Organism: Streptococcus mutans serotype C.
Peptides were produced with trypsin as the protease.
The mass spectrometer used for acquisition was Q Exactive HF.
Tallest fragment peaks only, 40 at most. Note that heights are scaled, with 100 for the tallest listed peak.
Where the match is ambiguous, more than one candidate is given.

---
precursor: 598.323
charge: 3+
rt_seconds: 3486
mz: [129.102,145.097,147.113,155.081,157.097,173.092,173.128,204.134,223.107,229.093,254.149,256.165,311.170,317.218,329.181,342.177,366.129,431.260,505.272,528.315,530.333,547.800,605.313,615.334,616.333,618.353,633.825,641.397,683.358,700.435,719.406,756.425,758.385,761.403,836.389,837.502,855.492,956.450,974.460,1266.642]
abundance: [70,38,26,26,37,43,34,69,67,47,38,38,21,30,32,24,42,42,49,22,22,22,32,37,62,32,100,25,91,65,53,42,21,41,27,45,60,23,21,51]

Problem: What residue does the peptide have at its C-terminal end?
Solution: Lysine, i.e. K.

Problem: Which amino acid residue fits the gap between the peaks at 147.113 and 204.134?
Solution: The separation is 57.021, consistent with glycine (G) at residue mass 57.021.

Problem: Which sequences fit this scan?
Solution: ATVGVVGN[Deamidated]EQHGLVNLGK
Assignment confidence: fairly confident

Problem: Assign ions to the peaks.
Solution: 129.102 y_1-H2O, 145.097 a_2, 147.113 y_1, 155.081 b_2-H2O, 157.097 int VG, 173.092 b_2, 204.134 y_2, 254.149 b_3-H2O, 256.165 int VGV, 311.170 b_4-H2O, 317.218 y_3, 329.181 b_4, 431.260 y_4, 530.333 y_5, 547.800 y_10^2+, 605.313 y_11^2+, 633.825 y_12^2+, 683.358 y_13^2+, 700.435 y_7, 761.403 y_15^2+, 1266.642 y_12

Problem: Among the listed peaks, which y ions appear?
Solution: y1, y2, y3, y4, y5, y7, y10, y11, y12, y13 and y15.